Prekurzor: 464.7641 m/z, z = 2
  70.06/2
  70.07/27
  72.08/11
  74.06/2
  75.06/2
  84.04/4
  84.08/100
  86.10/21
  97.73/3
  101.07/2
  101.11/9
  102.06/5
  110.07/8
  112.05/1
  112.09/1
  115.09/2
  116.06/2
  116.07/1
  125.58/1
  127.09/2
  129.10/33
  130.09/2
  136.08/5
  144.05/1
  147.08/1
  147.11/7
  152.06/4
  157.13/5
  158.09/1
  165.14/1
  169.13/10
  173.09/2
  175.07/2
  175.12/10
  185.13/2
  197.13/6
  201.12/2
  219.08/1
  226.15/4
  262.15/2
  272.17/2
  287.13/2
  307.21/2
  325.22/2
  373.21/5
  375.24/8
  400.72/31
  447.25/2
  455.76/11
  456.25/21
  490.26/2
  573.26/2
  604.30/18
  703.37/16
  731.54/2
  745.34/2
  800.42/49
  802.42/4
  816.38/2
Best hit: KPVTAQER
How sure: fairly high, 95%
Modifications: none
Elemental formula: C39H69N13O13
Calculated mass: 927.5138 Da
Bonds covered: 4 of 7
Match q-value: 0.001
Source protein: Mitogen-activated protein kinase 7 (MAPK7, Q13164)
Organism: Homo sapiens
Residues the ladder does not order: T4-E7
Peak identities: imm. K-NH3 = 84.08, y7 = 800.42, y7++ = 400.72, imm. P = 70.07, prec-NH3++ = 456.25, y5 = 604.30, y6 = 703.37, prec-H2O++ = 455.76, imm. V = 72.08, y1 = 175.12, PV-CO internal = 169.13, a1 = 101.11, PV internal = 197.13, imm. E = 102.06, imm. E-H2O = 84.04, b2 = 226.15, imm. T = 74.06, VT internal = 201.12, TA internal = 173.09, y2-NH3 = 287.13, b3-H2O = 307.21, imm. Q = 101.07, b3 = 325.22, y1-NH3 = 158.09, imm. R-NH3 = 112.09

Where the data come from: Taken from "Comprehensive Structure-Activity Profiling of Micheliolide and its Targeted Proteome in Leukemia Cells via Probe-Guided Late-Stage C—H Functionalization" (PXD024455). The sample is from Homo sapiens. The sample: strain: M9-ENL1; material: cell lysate; extract: neutravidin pull-down with biotinylated micheliolide probe. Proteins were proteolysed with trypsin. For these measurements the instrument was Q Exactive Plus and fragmentation was done by HCD.